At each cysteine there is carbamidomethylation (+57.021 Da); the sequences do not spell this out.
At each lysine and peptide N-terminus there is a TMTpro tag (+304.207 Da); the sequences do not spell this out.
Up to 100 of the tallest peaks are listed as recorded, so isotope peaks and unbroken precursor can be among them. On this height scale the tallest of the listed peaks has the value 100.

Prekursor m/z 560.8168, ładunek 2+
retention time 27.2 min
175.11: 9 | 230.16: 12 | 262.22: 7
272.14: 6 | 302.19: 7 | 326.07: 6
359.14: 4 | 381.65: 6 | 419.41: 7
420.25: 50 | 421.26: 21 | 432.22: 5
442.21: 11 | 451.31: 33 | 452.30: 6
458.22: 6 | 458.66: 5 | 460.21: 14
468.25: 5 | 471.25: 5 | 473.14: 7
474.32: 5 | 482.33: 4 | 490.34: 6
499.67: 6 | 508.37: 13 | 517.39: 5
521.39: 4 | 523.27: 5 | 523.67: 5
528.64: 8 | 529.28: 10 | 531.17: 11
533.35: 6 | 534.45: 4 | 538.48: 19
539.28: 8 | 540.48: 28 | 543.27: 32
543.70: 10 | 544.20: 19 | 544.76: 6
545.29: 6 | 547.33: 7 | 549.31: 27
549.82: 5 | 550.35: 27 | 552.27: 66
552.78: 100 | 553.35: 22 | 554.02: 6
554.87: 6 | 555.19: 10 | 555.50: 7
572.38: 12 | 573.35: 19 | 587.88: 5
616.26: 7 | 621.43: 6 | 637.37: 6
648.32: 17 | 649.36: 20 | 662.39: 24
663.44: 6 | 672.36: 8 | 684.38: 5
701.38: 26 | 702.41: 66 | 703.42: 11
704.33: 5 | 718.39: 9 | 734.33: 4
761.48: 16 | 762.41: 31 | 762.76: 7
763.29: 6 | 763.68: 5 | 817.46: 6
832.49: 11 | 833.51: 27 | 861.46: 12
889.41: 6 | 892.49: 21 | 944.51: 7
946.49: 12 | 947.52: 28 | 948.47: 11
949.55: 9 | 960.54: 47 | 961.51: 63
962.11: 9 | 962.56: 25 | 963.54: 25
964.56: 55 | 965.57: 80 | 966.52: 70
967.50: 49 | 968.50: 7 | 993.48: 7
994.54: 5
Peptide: DEVLANR
Certainty: probable, 90%
Alternatives: none
Formula: C41[13C]7H82N12[15N]2O16 | Error: -1.6 ppm | Bond coverage: 6 of 6 | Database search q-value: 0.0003 | Observed mass: 1119.619 Da | Order not fixed by the main ion series: none
Assignments:
ion	m/z
precursor-NH3^2	552.78
b1	420.25
b2	549.31
y6	701.38
b3	648.32
b4	761.48
y5	572.38
b6	946.49
b5	832.49
b2-H2O	531.17
y1	175.11
y2-NH3	272.14
y6-NH3	684.38
a2	521.39

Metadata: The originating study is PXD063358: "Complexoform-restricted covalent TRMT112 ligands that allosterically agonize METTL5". The sample was obtained from Homo sapiens. Chemical proteomic (activity-based protein profiling) study of bicyclopyrrolidine acrylamide stereoprobes to find proteins they engage stereoselectively in human cancer cells, leading to a TRMT112 ligand that acts only in the METTL5 complex. These runs are fractions of one TMT multiplex from protein-directed ABPP in Ramos cells pretreated with non-alkyne competitors or DMSO and then with stereomatched alkyne probes. Sample conditions: strain: Ramos; material: cells; extract: streptavidin enrichment of probe-labelled proteins (protein-directed ABPP); method: TMT multiplex, MS3, Orbitrap; multiplexed conditions: DMSO or competitors FWG-1A, FWG-1B, FWG-2A, FWG-2B (50 µM, 3 h) followed by alkyne probes FWG-3A, FWG-3B, FWG-4A, FWG-4B (10 µM, 1 h); fraction: 03. The protease here was trypsin. Tandem mass spectra were obtained by CID. The fragment scans are low resolution (about ±0.5 m/z).